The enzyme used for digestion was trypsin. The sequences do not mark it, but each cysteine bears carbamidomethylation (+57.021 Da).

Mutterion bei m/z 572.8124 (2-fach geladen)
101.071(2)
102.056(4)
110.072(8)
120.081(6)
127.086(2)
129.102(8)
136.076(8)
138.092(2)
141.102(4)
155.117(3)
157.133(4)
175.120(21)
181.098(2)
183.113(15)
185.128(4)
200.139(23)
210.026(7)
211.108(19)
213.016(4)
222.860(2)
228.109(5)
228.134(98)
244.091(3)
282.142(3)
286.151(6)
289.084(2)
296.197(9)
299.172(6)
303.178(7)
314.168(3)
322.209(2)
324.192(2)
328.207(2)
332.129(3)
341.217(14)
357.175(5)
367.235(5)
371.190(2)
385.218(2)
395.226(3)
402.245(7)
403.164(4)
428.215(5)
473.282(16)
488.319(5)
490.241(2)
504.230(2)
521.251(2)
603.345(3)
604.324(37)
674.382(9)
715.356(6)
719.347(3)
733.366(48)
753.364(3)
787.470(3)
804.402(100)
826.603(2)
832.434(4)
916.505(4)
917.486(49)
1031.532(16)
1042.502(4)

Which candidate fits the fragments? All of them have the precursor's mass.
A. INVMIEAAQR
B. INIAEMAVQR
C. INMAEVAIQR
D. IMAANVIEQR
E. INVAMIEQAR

Choice B, INIAEMAVQR. Matched b and y fragment ions: 5 for A, 11 for B, 5 for C, 3 for D and 4 for E.

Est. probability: 99%
Matched peaks: 175.120: y1; 303.178: y2; 402.245: y3; 473.282: y4; 604.324: y5; 733.366: y6; 804.402: y7; 917.486: y8; 1031.532: y9; 228.134: b2; 341.217: b3; 286.151: y2-NH3; 385.218: y3-NH3; 715.356: y6-H2O; 211.108: b2-NH3; 324.192: b3-NH3; 395.226: b4-NH3; 200.139: a2; 157.133: int(IA-CO); 185.128: int(IA); 299.172: int(NIA); 314.168: int(IAE); 332.129: int(AEM); 403.164: int(AEMA); 428.215: int(NIAE); 101.071: immonium Q; 102.056: immonium E